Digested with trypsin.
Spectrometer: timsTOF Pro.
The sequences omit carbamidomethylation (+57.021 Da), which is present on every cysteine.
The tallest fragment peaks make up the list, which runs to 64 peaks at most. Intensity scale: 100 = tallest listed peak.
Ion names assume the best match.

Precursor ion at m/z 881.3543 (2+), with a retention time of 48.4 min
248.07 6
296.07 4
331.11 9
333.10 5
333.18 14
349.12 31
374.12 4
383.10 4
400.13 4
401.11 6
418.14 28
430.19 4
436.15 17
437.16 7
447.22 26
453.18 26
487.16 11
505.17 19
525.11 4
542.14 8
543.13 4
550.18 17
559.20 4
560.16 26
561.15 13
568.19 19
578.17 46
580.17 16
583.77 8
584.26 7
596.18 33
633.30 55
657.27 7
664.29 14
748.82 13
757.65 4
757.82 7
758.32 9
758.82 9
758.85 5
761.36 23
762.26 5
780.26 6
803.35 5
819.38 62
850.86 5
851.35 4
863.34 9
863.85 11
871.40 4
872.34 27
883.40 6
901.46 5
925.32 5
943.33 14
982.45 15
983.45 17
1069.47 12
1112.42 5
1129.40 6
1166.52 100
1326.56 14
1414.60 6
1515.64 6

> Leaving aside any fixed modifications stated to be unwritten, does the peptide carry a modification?
No modifications to list.

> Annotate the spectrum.
333.18 (y3 +ADK) | 447.22 (y4 +N) | 633.30 (y5 +W) | 819.38 (y6 +W) | 982.45 (y7 +Y) | 1069.47 (y8 +S) | 1166.52 (y9 +P) | 583.77 (y9^2) | 1326.56 (y10 +C) | 757.82 (y12^2 +TS) | 248.07 (b2 +CS) | 349.12 (b3 +T) | 436.15 (b4 +S) | 596.18 (b5 +C) | 780.26 (b7 +PS) | 943.33 (b8 +Y) | 1129.40 (b9 +W) | 430.19 (y4-NH3) | 748.82 (y12-H2O^2) | 331.11 (b3-H2O) | 418.14 (b4-H2O) | 578.17 (b5-H2O) | 762.26 (b7-H2O) | 925.32 (b8-H2O) | 568.19 (a5) | 872.34 (precursor-H2O^2) | 758.32 (y12^2 M+1) | 758.82 (y12^2 M+2) | 983.45 (y7 M+1)

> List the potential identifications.
CSTSCPSYWWNADK (prob. 99%)

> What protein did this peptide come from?
Succinate dehydrogenase [ubiquinone] iron-sulfur subunit, mitochondrial (EDS130_LOCUS6299, A0A813UQQ9, Adineta ricciae), residues 1751 to 1764 (not unique: other genes encoding it, 8).